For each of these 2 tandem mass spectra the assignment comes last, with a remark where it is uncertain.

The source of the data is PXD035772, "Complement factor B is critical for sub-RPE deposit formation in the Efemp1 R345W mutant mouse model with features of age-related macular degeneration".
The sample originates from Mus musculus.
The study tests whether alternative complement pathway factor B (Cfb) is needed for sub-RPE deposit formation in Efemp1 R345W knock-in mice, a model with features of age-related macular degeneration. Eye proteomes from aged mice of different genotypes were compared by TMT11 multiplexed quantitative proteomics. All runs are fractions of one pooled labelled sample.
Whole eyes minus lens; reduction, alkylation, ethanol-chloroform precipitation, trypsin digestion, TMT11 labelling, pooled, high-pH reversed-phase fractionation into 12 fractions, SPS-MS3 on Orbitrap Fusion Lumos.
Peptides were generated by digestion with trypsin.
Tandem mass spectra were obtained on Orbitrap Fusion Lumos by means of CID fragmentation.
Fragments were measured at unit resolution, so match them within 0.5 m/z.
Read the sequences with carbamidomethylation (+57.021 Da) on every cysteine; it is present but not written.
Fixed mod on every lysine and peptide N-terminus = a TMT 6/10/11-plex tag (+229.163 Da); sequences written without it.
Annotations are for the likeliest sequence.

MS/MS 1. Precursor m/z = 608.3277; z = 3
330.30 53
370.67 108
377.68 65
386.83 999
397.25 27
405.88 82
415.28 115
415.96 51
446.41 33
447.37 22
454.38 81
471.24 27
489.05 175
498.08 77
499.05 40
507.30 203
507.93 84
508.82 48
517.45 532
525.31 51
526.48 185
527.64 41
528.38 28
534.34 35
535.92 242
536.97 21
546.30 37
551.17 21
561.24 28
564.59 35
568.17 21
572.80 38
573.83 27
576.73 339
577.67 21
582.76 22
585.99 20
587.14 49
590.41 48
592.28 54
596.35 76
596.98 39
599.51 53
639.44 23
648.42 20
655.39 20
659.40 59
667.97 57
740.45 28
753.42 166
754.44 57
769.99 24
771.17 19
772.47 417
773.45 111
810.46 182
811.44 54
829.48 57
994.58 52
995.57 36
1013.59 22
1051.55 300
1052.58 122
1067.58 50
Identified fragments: y(5)++ at 386.83; b(7)++ at 405.88; y(6)++ at 415.28; b(8)++ at 454.38; b(3) at 471.24; b(9)-H2O++ at 489.05; y(8)++ at 507.30; b(10)-H2O++ at 517.45; b(10)++ at 526.48; y(9)++ at 535.92; y(3) at 546.30; b(11)++ at 582.76; y(11)++ at 648.42; y(4) at 659.40; b(6) at 753.42; y(5) at 772.47; y(5) M+1 at 773.45; b(7) at 810.46; y(6) at 829.48; b(9) at 994.58; y(8) at 1013.59; b(10) at 1051.55; b(10) M+1 at 1052.58
Proposed peptides:
- GPSGPQGPSGP[Oxidation]P[Oxidation]GP[Oxidation]K [0.90]
Molecular formula: C73[13C]8H129N19[15N]2O26
Order taken from the database: G1-S3, P5-Q6, G13-K15

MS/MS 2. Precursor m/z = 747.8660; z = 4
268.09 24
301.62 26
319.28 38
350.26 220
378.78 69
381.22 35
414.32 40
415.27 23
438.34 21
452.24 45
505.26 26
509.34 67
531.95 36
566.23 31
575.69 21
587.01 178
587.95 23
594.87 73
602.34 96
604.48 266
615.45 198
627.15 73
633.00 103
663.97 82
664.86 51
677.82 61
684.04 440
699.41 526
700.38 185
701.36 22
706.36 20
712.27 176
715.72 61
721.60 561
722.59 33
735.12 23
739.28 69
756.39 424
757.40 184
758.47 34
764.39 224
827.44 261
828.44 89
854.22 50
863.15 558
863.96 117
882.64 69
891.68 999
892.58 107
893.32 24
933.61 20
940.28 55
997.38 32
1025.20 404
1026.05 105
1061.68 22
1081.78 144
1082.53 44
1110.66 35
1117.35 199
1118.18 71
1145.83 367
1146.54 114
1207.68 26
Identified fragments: y(3) at 319.28; y(7)++ at 350.26; y(8)++ at 378.78; y(9)++ at 414.32; y(5) at 505.26; b(10)++ at 587.01; y(6) at 602.34; y(13)++ at 604.48; b(11)++ at 615.45; y(14)++ at 633.00; b(12)++ at 663.97; y(7) at 699.41; y(7) M+1 at 700.38; y(15)++ at 706.36; b(13)++ at 712.27; y(8) at 756.39; y(8) M+1 at 757.40; y(9) at 827.44; y(9) M+1 at 828.44; b(16)++ at 863.15; b(17)++ at 891.68; b(20)++ at 1025.20; b(21)++ at 1081.78; y(12) at 1110.66; b(22)++ at 1117.35; b(23)++ at 1145.83; y(13) at 1207.68
Proposed peptides:
- QGPSGSSGERGPPGPM[Oxidation]GPP[Oxidation]GLAGPPGESGR [0.40]
- QGPSGSSGERGPP[Oxidation]GPMGPP[Oxidation]GLAGPPGESGR [0.35]
- QGPSGSSGERGPPGP[Oxidation]MGPP[Oxidation]GLAGPPGESGR [0.10]
- another sequence or form [0.15]